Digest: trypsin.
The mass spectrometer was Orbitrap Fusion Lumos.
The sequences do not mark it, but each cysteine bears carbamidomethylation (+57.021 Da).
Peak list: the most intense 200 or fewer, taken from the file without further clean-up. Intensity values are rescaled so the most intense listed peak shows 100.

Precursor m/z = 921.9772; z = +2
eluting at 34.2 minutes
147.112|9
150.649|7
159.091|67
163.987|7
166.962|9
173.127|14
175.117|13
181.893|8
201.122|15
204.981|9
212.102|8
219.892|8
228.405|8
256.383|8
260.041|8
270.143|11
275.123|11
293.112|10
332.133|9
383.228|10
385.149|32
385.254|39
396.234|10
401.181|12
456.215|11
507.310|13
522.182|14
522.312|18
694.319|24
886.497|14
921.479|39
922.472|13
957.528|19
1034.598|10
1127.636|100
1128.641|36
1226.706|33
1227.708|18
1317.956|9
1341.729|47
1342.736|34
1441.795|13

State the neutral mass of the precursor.
1841.940 Da, where the mass equals 2 times (m/z − 1.00728).

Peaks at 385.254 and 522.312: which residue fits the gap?
A difference of 137.058 is observed; it matches histidine (H), residue mass 137.059.

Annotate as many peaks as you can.
| m/z | ion |
|---|---|
| 175.117 | y1+ +R |
| 385.254 | y3+ +PL |
| 522.312 | y4+ +H |
| 886.497 | y7+ +NIH |
| 957.528 | y8+ +A |
| 1127.636 | y10+ +GL |
| 1226.706 | y11+ +V |
| 1341.729 | y12+ +D |
| 385.149 | b3-H2O+ |
| 275.123 | int(HH) |
| 401.181 | int(WVD) |
| 159.091 | imm(W) |
| 1128.641 | y10+ iso1 |
| 1227.708 | y11+ iso1 |
| 1342.736 | y12+ iso1 |

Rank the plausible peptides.
ESWVDVGLANIHHPLR - 99%

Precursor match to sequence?
Since the calculated m/z is 921.9841, the error works out to -7.5 ppm.